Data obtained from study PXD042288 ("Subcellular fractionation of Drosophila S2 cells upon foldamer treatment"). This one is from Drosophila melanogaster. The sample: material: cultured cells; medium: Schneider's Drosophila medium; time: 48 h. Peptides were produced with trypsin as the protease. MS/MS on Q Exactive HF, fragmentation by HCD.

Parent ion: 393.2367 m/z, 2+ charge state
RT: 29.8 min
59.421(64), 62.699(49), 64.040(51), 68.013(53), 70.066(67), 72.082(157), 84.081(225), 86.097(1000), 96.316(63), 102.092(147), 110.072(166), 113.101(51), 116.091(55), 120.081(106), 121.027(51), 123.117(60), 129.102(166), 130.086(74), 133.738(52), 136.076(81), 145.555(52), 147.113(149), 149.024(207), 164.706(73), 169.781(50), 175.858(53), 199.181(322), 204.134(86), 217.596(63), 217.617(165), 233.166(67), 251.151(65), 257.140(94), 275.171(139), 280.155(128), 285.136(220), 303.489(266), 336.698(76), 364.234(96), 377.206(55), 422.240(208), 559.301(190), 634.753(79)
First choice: ILHFAGK
Probability correct: 0.98
Modified residues: none | Precursor mass error: -0.9 ppm | Backbone bonds with an ion: 6 of 6 | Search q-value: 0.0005 | Observed mass: 784.459 Da | Residues whose order the peaks leave open: none
Marked peaks: 84.081 K-NH3 immonium, 86.097 L/I immonium, 110.072 H immonium, 120.081 F immonium, 129.102 y1-H2O, 130.086 y1-NH3, 147.113 y1, 199.181 a2, 204.134 y2, 251.151 LH internal, 257.140 HF-CO internal, 275.171 y3, 280.155 y5++, 285.136 HF internal, 336.698 y6++, 364.234 b3, 422.240 y4, 559.301 y5